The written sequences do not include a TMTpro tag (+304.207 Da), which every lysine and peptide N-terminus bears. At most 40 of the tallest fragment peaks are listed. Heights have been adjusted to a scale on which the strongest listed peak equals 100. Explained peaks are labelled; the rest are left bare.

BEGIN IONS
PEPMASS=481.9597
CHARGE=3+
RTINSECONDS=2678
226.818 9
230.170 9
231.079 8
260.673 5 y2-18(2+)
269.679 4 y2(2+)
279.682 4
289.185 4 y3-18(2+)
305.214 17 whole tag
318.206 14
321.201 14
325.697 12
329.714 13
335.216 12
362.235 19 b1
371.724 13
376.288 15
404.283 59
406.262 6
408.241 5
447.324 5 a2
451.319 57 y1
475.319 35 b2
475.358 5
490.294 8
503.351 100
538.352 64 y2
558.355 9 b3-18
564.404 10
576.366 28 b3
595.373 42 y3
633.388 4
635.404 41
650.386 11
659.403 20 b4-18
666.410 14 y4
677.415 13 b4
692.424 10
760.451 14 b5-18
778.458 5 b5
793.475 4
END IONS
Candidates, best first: {"GLTTTAGSK": 0.99}
PTMs: only the fixed ones
Chemical formula: C50[13C]14H112N12[15N]4O20
Calculated mass: 1442.8590 Da
Intensity explained: 48%
Bonds covered: 8 of 8
Source protein: Glutamyl-tRNA(Gln) amidotransferase subunit A (gatA, Q6MRL7)
Species: Bdellovibrio bacteriovorus
Measured neutral mass: 1442.857 Da
Residues the ladder does not order: none

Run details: Species of origin: Bdellovibrio bacteriovorus HD100. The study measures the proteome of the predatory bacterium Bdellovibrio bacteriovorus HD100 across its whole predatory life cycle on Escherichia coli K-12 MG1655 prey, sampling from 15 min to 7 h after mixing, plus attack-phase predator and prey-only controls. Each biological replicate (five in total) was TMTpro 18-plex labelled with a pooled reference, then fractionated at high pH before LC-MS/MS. The enzyme used for digestion was trypsin. The mass spectrometer was Orbitrap Fusion Lumos.